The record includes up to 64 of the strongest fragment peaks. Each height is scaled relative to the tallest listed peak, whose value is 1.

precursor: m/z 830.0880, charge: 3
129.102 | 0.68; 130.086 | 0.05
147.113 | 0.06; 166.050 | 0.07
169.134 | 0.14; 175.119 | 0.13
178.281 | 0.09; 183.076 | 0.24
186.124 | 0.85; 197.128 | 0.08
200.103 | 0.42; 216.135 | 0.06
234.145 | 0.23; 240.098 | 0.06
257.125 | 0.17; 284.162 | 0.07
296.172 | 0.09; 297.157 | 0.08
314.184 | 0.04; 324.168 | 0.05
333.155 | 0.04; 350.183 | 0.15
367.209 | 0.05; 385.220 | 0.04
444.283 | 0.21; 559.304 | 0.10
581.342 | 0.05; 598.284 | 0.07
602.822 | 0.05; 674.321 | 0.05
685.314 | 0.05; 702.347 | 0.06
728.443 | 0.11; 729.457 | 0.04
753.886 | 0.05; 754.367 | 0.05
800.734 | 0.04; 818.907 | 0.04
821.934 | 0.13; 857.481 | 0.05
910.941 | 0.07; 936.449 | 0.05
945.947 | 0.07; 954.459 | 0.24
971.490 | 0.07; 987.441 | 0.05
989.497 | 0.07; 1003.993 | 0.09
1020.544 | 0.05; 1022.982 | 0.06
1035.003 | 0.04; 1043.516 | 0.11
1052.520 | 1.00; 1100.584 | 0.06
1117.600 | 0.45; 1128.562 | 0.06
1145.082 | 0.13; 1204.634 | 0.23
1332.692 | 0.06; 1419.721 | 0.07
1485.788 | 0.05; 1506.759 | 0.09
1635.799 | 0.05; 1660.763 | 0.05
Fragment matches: 147.113 is y1; 234.145 is y2; 444.283 is y4; 728.443 is y6; 857.481 is y7; 1020.544 is y8; 1117.600 is y9; 559.304 is y9^2; 1204.634 is y10; 602.822 is y10^2; 1332.692 is y11; 1419.721 is y12; 1506.759 is y13; 753.886 is y13^2; 1635.799 is y14; 910.941 is y16^2; 954.459 is y17^2; 1003.993 is y18^2; 1052.520 is y19^2; 1145.082 is y21^2; 200.103 is b2; 257.125 is b3; 385.220 is b4; 581.342 is b6; 1022.982 is b19^2; 129.102 is y1-H2O; 130.086 is y1-NH3; 216.135 is y2-H2O; 1100.584 is y9-NH3; 945.947 is y17-NH3^2; 1043.516 is y19-H2O^2; 183.076 is b2-NH3; 240.098 is b3-NH3; 367.209 is b4-H2O; 169.134 is internal-PV-CO; 186.124 is internal-GK; 197.128 is internal-PV; 284.162 is internal-PVS; 314.184 is internal-QGK; 598.284 is internal-PVSGQE; 674.321 is internal-PYERQ
Assignment: AQGKPVSGQESSQSPYERQPLSK [99%]
Mods: none
Theoretical neutral mass: 2487.2354 Da
Precursor error: +2.7 ppm
Backbone bonds with an ion: 18 of 22
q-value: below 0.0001
From protein: Protein transport protein Sec31A (Sec31a, Q3UPL0)
Location: 788-810
Residues whose order the peaks leave open: A1-Q2, G8-Q9, R18-Q19, P20-L21

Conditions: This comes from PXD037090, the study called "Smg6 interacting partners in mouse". This sample is of Mus musculus origin. Experimental condition: material: chromatoid body from testis; genotype: Smg6 germ-cell conditional knockout (Ngn3-Cre); extract: DDX4 immunoprecipitation (chromatoid body isolation). The proteins were cleaved with trypsin. Peptides were fragmented with HCD and the spectra were recorded on LTQ Orbitrap Elite.